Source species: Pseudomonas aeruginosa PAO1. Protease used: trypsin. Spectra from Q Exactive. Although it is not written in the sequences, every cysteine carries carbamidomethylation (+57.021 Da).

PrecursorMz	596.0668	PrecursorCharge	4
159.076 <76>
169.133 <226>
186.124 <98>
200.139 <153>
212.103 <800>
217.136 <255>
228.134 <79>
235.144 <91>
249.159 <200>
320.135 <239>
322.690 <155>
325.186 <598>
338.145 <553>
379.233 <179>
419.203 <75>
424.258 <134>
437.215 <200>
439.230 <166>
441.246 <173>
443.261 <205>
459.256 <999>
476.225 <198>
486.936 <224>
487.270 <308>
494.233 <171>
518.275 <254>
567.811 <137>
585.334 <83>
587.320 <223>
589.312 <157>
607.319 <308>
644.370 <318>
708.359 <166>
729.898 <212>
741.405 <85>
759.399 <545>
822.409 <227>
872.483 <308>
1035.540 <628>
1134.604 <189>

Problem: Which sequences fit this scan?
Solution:
1. EAHVGLTGGTPNLVYIDGKPSQK	0.99

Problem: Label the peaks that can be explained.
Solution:
| m/z | ion |
|---|---|
| 159.076 | int. TG |
| 186.124 | int. GK |
| 200.139 | int. NL-CO |
| 212.103 | int. PN |
| 228.134 | int. NL |
| 320.135 | b3-H2O |
| 322.690 | y6++ |
| 325.186 | int. PNL |
| 338.145 | b3 |
| 419.203 | b4-H2O |
| 424.258 | int. PNLV |
| 437.215 | b4 |
| 441.246 | y4-H2O |
| 459.256 | y4 |
| 476.225 | b5-H2O |
| 486.936 | y13+++ |
| 487.270 | y13+++ iso1 |
| 494.233 | b5 |
| 518.275 | y9++ |
| 567.811 | y10++ |
| 587.320 | int. PNLVY |
| 589.312 | b6-H2O |
| 607.319 | b6 |
| 644.370 | y6 |
| 708.359 | b7 |
| 729.898 | y13++ |
| 759.399 | y7 |
| 822.409 | b9 |
| 872.483 | y8 |
| 1035.540 | y9 |
| 1134.604 | y10 |

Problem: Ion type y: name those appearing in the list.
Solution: y4, y6, y7, y8, y9, y10 and y13.

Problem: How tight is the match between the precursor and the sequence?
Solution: Against the calculated m/z of 596.0669, the error is -0.2 ppm.